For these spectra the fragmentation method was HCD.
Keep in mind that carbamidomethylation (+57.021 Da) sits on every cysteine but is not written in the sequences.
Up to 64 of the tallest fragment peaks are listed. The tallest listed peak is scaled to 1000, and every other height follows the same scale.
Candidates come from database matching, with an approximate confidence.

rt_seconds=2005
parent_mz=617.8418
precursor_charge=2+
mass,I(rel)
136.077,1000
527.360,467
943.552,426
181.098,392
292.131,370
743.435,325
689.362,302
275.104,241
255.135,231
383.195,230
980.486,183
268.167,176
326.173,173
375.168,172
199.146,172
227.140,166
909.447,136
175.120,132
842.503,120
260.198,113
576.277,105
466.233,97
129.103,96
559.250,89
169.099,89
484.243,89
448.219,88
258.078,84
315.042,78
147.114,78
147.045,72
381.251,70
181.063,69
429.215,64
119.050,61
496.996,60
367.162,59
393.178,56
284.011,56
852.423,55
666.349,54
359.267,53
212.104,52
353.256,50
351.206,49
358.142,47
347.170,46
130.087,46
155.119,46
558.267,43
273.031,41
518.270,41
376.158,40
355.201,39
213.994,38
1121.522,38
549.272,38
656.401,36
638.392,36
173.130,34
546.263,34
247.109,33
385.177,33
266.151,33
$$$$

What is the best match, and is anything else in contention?
YQTVSEPAVIK [very strong]

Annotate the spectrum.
[(147.114, "y1"), (260.198, "y2"), (359.267, "y3"), (527.360, "y5"), (656.401, "y6"), (743.435, "y7"), (842.503, "y8"), (943.552, "y9"), (292.131, "b2"), (393.178, "b3"), (129.103, "y1-H2O"), (130.087, "y1-NH3"), (638.392, "y6-H2O"), (275.104, "b2-NH3"), (375.168, "b3-H2O"), (169.099, "PA internal"), (268.167, "PAV internal"), (381.251, "PAVI internal"), (385.177, "SEPA internal"), (136.077, "Imm-Y")]